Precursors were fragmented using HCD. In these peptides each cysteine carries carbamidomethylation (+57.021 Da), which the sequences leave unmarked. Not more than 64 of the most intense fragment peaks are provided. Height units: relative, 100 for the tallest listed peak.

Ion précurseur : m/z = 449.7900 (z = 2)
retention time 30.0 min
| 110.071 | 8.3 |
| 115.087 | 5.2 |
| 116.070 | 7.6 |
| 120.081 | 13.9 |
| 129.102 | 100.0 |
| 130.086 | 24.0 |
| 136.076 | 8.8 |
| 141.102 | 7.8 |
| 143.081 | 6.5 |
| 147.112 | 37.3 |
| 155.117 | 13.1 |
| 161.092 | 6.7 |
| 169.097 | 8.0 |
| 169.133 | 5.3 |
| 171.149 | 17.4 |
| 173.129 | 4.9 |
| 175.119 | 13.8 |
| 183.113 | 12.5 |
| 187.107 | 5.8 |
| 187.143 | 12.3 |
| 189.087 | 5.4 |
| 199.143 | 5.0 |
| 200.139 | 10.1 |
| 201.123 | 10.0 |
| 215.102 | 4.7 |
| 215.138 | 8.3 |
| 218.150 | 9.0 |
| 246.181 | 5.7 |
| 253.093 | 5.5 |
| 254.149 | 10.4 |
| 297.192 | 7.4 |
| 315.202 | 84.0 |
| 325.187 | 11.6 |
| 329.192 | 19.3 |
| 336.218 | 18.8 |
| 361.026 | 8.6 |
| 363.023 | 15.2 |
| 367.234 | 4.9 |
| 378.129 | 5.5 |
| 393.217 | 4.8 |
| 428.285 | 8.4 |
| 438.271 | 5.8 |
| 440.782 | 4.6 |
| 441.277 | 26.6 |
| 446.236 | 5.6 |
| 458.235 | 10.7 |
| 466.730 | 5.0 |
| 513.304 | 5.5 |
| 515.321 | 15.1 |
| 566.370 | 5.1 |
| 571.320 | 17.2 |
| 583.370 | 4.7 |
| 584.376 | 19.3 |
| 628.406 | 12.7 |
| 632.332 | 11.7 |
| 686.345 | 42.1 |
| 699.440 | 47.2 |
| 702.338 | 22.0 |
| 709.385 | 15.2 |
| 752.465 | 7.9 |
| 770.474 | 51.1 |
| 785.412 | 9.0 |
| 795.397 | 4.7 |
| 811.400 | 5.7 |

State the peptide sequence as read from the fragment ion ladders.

The precursor appears at m/z 449.7900 with charge 2+; its neutral mass is 897.565 Da.

y ions read from the C-terminal end; the starting point is water plus a proton (19.018):
y1 147.112: +128.094 = K
y2 218.150: +71.038 = A
y3 315.202: +97.052 = P
y4 428.285: +113.083 = L/I
y5 515.321: +87.036 = S
y6 628.406: +113.085 = L/I
y7 699.440: +71.034 = A
y8 770.474: +71.034 = A
How far from the last y ion to MH+? 128.10 = K

From the N-terminus, the b series, with one proton (1.007) as its origin:
b2 200.139: +199.132 = a gap (could be A + K, in either order)
b(n) 584.376: +384.237 = a stretch that the mass alone does not identify
b(n) 752.465: +168.089 = a gap (could be A + P, in either order)
Step from the final b ion to the whole peptide (MH+ - H2O): 128.10 = K

Match = KAALSLPAK, mass (calc.) = 897.565 Da. The masses do not tell L from I, so that choice is not read from the ladders.

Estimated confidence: secure, 99%
Assigned peaks: internal AA-CO 115.09, y1-H2O 129.10, y1-NH3 130.09, internal PA-CO 141.10, internal AA 143.08, y1 147.11, internal PA 169.10, b2-NH3 183.11, b2 200.14, y2-NH3 201.12, y2 218.15, b3-NH3 254.15, y3-H2O 297.19, y3 315.20, b4-NH3 367.23, y4 428.29, p-H2O++ 440.78, p-NH3++ 441.28, y5 515.32, b6-H2O 566.37, b6 584.38, y6 628.41, y7 699.44, b8 752.47, y8 770.47